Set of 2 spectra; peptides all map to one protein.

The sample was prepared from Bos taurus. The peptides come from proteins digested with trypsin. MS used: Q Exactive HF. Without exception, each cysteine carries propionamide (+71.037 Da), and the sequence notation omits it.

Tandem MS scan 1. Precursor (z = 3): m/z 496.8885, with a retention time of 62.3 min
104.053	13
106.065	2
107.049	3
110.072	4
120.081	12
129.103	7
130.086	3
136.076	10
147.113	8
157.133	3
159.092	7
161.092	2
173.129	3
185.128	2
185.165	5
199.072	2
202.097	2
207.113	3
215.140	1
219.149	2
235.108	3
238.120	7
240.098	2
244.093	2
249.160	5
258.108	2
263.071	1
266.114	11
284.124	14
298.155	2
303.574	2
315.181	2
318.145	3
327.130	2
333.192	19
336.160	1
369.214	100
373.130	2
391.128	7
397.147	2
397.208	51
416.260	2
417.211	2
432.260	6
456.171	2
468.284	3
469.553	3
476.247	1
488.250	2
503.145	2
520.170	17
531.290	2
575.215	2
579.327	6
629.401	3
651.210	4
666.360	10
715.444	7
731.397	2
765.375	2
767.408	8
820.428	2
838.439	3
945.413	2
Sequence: M[+15.9949]DQEMATSFVWK, 99%
Peaks accounted for:
  333.19 y2
  520.17 b4
  104.05 immonium M
  120.08 immonium F
  666.36 y5
  147.11 y1
  767.41 y6
  391.13 b3
  159.09 immonium W
  129.10 y1-H2O
  432.26 y3
  579.33 y4
  651.21 b5
  838.44 y7
  130.09 y1-NH3
  456.17 b4-CH4SO
  503.15 b4-NH3
  820.43 y7-H2O
  199.07 b2-CH4SO
  315.18 y2-H2O
  327.13 b3-CH4SO
  263.07 b2

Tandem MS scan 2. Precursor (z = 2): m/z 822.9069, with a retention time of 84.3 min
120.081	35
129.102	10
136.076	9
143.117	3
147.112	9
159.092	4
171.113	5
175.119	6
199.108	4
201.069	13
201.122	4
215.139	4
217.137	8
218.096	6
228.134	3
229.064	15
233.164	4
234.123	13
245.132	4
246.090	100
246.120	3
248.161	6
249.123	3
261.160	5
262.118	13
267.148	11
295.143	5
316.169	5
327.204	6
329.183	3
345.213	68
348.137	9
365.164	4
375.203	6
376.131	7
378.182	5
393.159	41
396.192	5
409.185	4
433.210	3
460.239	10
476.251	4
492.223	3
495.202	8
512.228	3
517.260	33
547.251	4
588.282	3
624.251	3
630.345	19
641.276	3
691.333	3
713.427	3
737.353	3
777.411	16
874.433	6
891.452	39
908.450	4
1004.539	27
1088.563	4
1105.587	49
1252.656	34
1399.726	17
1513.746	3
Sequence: MNFFTLNFLGDPTK, 99%
Peaks accounted for:
  246.09 b2
  345.21 y3
  1105.59 y10
  393.16 b3
  891.45 y8
  120.08 immonium F
  1252.66 y11
  517.26 y5
  1004.54 y9
  630.35 y6
  1399.73 y12
  777.41 y7
  229.06 b2-NH3
  262.12 internal-NF
  234.12 internal-NF-CO
  267.15 internal-FF-CO
  129.10 y1-H2O
  460.24 y4
  147.11 y1
  376.13 b3-NH3
  248.16 y2
  327.20 y3-H2O
  375.20 internal-LNF
  218.10 a2
  874.43 y8-NH3
  261.16 internal-FL
  396.19 internal-FFT
  378.18 internal-FFT-H2O
  295.14 internal-FF
  171.11 internal-LG
  199.11 internal-PT
  233.16 internal-FL-CO
  476.25 internal-FTLN
  365.16 a3
  215.14 internal-TL
  1088.56 y10-NH3
  409.19 internal-NFF
  249.12 internal-FT
  641.28 b5
  433.21 internal-FLGD
  329.18 internal-TLN
  228.13 internal-LN
  624.25 b5-NH3
  143.12 internal-LG-CO

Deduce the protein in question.
Carboxylic ester hydrolase (BREH1, F6RL89).

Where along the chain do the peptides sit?
MNFFTLNFLGDPTK (301-314), MDQEMATSFVWK (373-384).

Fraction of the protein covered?
Residues covered: 26; residues in the protein: 567; coverage: 5%.